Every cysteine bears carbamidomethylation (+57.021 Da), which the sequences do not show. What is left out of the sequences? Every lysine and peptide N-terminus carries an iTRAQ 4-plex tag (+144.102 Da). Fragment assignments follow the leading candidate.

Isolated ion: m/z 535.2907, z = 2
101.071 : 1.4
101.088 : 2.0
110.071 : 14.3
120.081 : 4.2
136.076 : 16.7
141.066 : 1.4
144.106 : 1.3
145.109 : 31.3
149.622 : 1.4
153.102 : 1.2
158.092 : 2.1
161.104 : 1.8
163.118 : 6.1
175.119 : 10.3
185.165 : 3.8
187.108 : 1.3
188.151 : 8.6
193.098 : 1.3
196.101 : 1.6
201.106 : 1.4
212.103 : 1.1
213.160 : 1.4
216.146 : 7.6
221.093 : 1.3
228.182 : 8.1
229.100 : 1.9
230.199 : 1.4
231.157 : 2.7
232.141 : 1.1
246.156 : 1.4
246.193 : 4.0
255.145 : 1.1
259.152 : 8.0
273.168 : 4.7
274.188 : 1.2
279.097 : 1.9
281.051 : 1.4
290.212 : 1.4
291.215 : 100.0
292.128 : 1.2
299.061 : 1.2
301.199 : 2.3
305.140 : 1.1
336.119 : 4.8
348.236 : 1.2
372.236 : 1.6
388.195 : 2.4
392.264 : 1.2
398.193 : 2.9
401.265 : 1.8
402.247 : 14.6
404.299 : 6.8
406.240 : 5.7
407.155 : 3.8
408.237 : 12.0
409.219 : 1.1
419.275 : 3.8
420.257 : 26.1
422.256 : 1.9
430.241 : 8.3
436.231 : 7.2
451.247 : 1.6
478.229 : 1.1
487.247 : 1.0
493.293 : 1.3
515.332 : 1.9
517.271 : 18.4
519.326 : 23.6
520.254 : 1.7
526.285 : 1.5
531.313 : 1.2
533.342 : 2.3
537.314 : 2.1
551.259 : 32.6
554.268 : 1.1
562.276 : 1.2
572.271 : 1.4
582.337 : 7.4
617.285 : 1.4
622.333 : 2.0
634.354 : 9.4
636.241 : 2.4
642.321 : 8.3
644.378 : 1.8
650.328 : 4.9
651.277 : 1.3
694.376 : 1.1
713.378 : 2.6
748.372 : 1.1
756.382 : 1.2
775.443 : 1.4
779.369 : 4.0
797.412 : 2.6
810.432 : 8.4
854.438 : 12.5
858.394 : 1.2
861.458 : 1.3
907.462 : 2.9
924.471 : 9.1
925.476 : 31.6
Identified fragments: y1 +K (291.22), y2 +E (420.26), y3 +V (519.33), y4 +D (634.35), y5 +Y (797.41), y6 +G (854.44), b1 +A (216.15), b2 +G (273.17), b3 +Y (436.23), b4 +D (551.26), b5 +V (650.33), b6 +E (779.37), y1-NH3 (274.19), y2-H2O (402.25), a1 (188.15), a3 (408.24), a5 (622.33), precursor-H2O++ (526.29), internal GY-CO (193.10), internal GY (221.09), internal YD (279.10), internal GYD (336.12), immonium Y (136.08), whole tag (145.11)
Interpretation: AGYDVEK
How sure: 99%
Chemical formula: C42[13C]6H76N10[15N]2O15 | Calculated mass: 1068.5695 Da | Mass error: -2.5 ppm | Intensity explained: 56% | Cleavages seen: 6 of 6 | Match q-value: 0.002 | Precursor neutral mass: 1068.567 Da | Cleavage: one end was not made by the enzyme | Order not fixed by the main ion series: none

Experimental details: The biological material was derived from Mus musculus. Experimental condition: material: sperm; itraq mix: Cmtm4 knockout and wild type. Digested with trypsin. Acquisition instrument: Q Exactive.